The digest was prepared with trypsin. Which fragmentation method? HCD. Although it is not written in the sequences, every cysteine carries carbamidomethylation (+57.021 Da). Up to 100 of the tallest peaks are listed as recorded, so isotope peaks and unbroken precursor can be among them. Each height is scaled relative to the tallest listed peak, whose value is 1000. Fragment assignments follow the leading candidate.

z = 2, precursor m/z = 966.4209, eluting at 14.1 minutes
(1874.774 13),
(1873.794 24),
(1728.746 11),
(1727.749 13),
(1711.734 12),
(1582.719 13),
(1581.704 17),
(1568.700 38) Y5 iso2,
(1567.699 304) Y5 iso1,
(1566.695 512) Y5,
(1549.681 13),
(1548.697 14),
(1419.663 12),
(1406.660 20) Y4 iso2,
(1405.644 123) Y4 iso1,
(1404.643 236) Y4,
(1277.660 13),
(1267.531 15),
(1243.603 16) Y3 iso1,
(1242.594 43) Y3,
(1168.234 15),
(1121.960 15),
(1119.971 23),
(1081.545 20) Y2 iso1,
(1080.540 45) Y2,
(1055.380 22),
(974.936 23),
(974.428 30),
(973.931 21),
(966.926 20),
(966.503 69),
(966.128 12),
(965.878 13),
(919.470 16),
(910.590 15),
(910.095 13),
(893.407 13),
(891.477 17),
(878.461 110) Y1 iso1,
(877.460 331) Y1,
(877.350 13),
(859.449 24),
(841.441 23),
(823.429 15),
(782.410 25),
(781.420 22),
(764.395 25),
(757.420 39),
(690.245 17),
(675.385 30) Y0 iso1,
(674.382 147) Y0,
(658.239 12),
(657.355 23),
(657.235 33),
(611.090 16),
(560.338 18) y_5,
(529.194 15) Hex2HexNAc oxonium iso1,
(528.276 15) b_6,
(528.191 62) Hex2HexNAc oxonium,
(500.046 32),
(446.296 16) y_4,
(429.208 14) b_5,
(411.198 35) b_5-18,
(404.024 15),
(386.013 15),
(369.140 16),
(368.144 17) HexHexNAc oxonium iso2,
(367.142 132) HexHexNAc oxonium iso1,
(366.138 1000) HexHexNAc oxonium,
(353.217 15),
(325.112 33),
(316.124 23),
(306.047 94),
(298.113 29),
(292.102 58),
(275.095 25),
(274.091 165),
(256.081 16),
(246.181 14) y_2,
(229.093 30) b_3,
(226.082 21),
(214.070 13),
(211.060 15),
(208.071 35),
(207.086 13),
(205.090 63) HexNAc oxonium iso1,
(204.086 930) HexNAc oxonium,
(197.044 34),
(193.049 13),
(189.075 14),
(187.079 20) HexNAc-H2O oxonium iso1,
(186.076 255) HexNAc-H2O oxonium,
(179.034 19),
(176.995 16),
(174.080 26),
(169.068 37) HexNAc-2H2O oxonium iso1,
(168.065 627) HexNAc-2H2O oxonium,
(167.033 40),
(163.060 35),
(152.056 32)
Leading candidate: GGNLSVK with an N-glycan of about 1257 Da, composition not settled (prob. 90%)